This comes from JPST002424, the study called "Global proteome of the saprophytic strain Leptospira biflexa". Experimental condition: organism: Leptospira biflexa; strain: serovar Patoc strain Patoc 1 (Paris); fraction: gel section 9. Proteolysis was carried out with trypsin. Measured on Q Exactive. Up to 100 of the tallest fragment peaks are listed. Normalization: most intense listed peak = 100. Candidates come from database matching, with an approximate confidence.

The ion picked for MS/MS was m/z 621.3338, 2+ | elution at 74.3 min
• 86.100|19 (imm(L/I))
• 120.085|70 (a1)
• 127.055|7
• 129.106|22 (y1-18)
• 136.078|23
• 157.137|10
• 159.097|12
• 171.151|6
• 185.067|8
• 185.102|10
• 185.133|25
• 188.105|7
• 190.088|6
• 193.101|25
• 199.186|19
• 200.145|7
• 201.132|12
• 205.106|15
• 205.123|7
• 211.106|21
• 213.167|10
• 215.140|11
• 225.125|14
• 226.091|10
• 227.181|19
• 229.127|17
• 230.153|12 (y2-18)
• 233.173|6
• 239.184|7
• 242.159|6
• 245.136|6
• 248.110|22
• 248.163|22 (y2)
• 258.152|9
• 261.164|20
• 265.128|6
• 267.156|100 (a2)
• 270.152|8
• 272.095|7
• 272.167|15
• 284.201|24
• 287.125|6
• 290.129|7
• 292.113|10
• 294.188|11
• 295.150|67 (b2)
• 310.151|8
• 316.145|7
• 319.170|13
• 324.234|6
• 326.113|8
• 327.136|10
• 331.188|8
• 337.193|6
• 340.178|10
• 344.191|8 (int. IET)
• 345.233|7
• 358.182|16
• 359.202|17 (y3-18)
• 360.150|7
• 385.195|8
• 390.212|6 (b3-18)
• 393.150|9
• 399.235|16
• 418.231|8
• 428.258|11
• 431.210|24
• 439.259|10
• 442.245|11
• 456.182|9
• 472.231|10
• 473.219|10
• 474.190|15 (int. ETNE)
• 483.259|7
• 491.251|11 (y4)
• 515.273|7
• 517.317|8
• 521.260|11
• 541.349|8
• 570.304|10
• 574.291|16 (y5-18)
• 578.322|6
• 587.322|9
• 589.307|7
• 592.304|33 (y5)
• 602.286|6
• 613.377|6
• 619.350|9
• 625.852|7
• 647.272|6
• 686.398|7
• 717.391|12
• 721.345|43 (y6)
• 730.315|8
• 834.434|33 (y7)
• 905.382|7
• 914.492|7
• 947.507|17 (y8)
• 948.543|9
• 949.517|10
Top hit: FFLIETNETK
Confidence: near certain
Modifications: none; Chemical formula: C58H88N12O18; Theoretical neutral mass: 1240.6340 Da; Error: +15.4 ppm; Matched intensity: 37%; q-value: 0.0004; Measured neutral mass: 1240.653 Da; Residues whose order the peaks leave open: N7-E8, T9-K10